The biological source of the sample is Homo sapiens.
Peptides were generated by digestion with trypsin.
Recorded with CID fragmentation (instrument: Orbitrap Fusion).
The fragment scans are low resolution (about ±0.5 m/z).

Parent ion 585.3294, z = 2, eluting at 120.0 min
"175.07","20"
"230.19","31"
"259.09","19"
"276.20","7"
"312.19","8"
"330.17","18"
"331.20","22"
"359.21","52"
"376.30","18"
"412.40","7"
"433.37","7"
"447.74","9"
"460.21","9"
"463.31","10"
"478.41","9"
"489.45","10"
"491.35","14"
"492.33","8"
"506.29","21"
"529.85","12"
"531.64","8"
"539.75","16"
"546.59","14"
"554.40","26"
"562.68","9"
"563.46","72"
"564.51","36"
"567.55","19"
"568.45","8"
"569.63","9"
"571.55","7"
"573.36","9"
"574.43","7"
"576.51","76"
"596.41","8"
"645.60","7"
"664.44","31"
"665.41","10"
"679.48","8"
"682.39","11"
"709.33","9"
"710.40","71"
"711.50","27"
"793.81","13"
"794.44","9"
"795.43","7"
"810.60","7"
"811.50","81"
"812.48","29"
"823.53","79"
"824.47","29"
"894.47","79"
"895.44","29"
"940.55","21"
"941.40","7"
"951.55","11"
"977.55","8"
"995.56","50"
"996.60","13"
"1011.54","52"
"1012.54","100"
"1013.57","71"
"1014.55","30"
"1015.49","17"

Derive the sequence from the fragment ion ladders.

Since the precursor at m/z 585.3294 has charge 2+, its neutral mass is 1168.644 Da.

Start at 19.018 (water plus a proton) and follow the y series from the C-terminus:
y1 175.07: +156.05 = R
y2 276.20: +101.13 = T
y4 460.21: +184.01 = a gap that may be A + L/I, or P + S (this step gives no order)
y6 664.44: +204.23 = a gap that may be F + G, or G + M(+15.99) (this step gives no order)
y7 811.50: +147.06 = F
From the end of the y ladder to the whole peptide (MH+): 358.15 = E with the terminal +229.16

From the N-terminus, the b series, with one proton (1.007) as its origin:
b1 359.21: +358.20 = E with the terminal +229.16
b2 506.29: +147.08 = F
b3 563.46: +57.17 = G
b4 710.40: +146.94 = F
b5 823.53: +113.13 = L/I
b6 894.47: +70.94 = A
b7 995.56: +101.09 = T
Remaining mass between the last b ion and MH+ - H2O: 156.08 = R

The peptide comes out as (tmt)-EFGFLATR, calculated mass 1168.644 Da. The mass differences alone cannot distinguish L from I.

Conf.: 0.99
Assigned peaks:
m/z 175.07: y1
m/z 276.20: y2
m/z 460.21: y4
m/z 664.44: y6
m/z 811.50: y7
m/z 359.21: b1
m/z 506.29: b2
m/z 563.46: b3
m/z 710.40: b4
m/z 823.53: b5
m/z 894.47: b6
m/z 995.56: b7
m/z 330.17: y3-17
m/z 794.44: y7-17
m/z 977.55: b7-18
m/z 331.20: a1
m/z 478.41: a2
m/z 682.39: a4
m/z 576.51: p-18(2+)
m/z 564.51: b3 13C
m/z 665.41: y6 13C
m/z 711.50: b4 13C
m/z 812.48: y7 13C
m/z 824.47: b5 13C
m/z 895.44: b6 13C
m/z 996.60: b7 13C